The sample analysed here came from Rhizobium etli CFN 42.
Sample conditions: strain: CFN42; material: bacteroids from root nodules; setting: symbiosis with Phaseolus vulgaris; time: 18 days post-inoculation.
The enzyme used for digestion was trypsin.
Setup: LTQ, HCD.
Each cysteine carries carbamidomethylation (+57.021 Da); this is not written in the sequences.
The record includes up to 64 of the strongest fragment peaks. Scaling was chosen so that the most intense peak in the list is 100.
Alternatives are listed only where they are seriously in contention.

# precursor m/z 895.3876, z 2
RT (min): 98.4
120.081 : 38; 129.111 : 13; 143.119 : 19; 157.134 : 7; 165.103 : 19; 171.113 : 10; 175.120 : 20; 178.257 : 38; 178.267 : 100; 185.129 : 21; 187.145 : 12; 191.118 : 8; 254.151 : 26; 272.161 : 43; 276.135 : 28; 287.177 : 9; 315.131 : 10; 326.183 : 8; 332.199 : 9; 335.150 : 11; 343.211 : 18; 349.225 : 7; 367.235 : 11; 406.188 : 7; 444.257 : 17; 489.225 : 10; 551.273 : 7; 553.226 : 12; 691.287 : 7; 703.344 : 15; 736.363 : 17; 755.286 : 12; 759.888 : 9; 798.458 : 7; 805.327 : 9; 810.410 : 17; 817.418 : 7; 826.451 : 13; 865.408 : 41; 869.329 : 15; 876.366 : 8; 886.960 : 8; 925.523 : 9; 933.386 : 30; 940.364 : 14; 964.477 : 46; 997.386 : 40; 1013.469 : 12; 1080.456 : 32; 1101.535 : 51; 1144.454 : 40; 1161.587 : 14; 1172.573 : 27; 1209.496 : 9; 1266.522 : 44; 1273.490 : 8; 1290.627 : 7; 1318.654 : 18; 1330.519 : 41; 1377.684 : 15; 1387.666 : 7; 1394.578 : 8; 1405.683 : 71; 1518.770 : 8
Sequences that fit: {"IAFQGEFGANSDM(+15.99)ACR": "99%"}
Modified residues: oxidation on M13; Precursor mass error: +2.6 ppm; Share of listed intensity explained: 38%; Bond coverage: 13 of 15; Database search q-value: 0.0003; Protein's organism: Rhizobium etli; Order not fixed by the main ion series: I1-A2, S11-D12
Matched peaks:
120.081 imm. F
157.134 a2
175.120 y1
185.129 b2
276.135 FGA internal
315.131 QGE internal
332.199 b3
335.150 y2
406.188 y3
489.225 y4-CH4SO
553.226 y4
691.287 y6-CH4SO
755.286 y6
805.327 y7-CH4SO
869.329 y7
876.366 y8-CH4SO
933.386 y9-CH4SO
940.364 y8
997.386 y9
1080.456 y10-CH4SO
1144.454 y10
1209.496 y11-CH4SO
1266.522 y12-CH4SO
1273.490 y11
1330.519 y12
1394.578 y13-CH4SO